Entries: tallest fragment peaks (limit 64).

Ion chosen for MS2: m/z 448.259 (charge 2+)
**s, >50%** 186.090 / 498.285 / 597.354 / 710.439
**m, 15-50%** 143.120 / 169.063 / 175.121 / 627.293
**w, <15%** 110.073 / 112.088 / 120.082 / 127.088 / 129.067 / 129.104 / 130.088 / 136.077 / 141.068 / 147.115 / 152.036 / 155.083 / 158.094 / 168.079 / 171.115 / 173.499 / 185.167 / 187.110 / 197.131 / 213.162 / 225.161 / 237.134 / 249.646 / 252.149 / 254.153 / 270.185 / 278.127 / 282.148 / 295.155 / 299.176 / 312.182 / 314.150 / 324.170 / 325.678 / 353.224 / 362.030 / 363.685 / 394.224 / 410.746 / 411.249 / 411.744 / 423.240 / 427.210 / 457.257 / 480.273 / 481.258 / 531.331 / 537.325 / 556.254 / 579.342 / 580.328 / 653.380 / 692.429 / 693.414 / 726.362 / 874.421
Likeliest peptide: GQIVSVHR
Confidence: firm
Calculated mass: 894.5035 Da
Share of listed intensity explained: 70%
Bonds covered: 6 of 7
Order not fixed by the main ion series: G1-Q2
Fragment assignments: 110.073 (immonium H) | 112.088 (immonium R-NH3) | 158.094 (a2) | 168.079 (b2-H2O) | 169.063 (b2-NH3) | 175.121 (y1) | 185.167 (int. IV-CO) | 186.090 (b2) | 187.110 (int. VS) | 213.162 (int. IV) | 249.646 (y4^2) | 282.148 (b3-NH3) | 295.155 (y2-NH3) | 299.176 (b3) | 312.182 (y2) | 324.170 (int. SVH) | 394.224 (y3-NH3) | 410.746 (y7-H2O^2) | 411.249 (y3) | 423.240 (int. VSVH) | 480.273 (y4-H2O) | 481.258 (y4-NH3) | 498.285 (y4) | 579.342 (y5-H2O) | 580.328 (y5-NH3) | 597.354 (y5) | 692.429 (y6-H2O) | 693.414 (y6-NH3) | 710.439 (y6)

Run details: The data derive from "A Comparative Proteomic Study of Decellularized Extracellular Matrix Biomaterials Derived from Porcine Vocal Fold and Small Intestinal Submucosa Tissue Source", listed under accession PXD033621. The sample comes from Sus scrofa. Recorded for this sample: material: small intestinal submucosa; treatment: decellularized (commercial). Peptides were generated by digestion with trypsin. The spectra were recorded on Orbitrap Fusion.